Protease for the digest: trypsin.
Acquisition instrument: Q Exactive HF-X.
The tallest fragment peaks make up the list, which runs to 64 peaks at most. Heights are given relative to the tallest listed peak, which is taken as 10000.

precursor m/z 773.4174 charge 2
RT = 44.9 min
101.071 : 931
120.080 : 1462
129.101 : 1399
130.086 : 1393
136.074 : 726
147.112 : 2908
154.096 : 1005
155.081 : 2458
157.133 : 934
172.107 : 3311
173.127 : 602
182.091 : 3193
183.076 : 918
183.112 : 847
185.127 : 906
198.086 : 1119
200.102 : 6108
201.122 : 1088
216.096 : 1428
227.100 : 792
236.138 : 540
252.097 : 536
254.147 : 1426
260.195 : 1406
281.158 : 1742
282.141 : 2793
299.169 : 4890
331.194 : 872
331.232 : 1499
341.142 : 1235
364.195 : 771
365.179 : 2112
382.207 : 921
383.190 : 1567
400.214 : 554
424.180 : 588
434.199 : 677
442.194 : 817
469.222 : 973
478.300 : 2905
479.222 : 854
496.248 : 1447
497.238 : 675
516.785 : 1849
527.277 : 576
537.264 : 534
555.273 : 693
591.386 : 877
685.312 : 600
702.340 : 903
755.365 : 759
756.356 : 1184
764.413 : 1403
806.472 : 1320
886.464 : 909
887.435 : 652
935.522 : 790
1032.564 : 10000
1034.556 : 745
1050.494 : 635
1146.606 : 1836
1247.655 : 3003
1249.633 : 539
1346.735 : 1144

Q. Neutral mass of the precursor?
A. 1544.820 Da. Working: subtract the proton mass 1.00728 from the m/z, then multiply by 2.

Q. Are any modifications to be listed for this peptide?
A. No modification to report.

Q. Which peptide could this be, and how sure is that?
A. QAVTNPENTLFAIK (confident, 99%)

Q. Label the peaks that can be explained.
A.
a1	101.071
immonium F	120.080
y1-H2O	129.101
y1-NH3	130.086
y1	147.112
int AI-CO	157.133
a2	172.107
int VT-CO	173.127
b2-H2O	182.091
b2-NH3	183.076
int VT-H2O	183.112
int AI	185.127
int TN-H2O	198.086
b2	200.102
int VT	201.122
int TN	216.096
int PE	227.100
y2	260.195
b3-H2O	281.158
b3-NH3	282.141
b3	299.169
y3	331.232
int NPE	341.142
b4-H2O	382.207
b4-NH3	383.190
b4	400.214
int TNPE	442.194
y4	478.300
b5-H2O	496.248
b5-NH3	497.238
y9(2+)	516.785
int PENTL	555.273
y5	591.386
int PENTLF	702.340
parent-H2O(2+)	764.413
y7	806.472
y8	935.522
y9	1032.564
y10	1146.606
y11	1247.655
y12	1346.735

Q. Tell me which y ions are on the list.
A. y1, y2, y3, y4, y5, y7, y8, y9, y10, y11 and y12.

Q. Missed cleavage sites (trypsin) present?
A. Missed cleavages: none.

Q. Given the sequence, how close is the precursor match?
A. The mass error is +0.3 ppm, as the calculated m/z is 773.4172.